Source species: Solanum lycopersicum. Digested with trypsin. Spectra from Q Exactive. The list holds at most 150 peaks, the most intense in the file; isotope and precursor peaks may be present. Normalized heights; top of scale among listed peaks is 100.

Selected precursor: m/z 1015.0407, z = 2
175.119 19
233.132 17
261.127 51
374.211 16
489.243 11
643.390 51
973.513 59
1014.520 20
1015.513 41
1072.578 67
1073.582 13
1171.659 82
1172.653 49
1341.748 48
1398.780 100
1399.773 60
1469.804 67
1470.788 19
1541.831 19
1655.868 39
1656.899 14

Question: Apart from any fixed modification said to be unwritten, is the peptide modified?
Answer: Yes, it carries oxidation on M1.

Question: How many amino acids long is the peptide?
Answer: 20 residues.

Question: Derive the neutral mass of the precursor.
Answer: A neutral mass of 2028.067 Da follows from (m/z − 1.00728) × 2.

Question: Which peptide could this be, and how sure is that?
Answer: M[Oxidation]LLDAAGGIVVTNDGNAILR
ID confidence: secure

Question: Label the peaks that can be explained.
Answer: y1 +R (175.12); y6 (643.39); y9 +TND (973.51); y10 +V (1072.58); y11 +V (1171.66); y13 +GI (1341.75); y14 +G (1398.78); y15 +A (1469.80); y17 +DA (1655.87); b2 +M[Oxidation]L (261.13); b3 +L (374.21); b4 +D (489.24); a2 (233.13); y10 isotope (1073.58); y11 isotope (1172.65); y14 isotope (1399.77)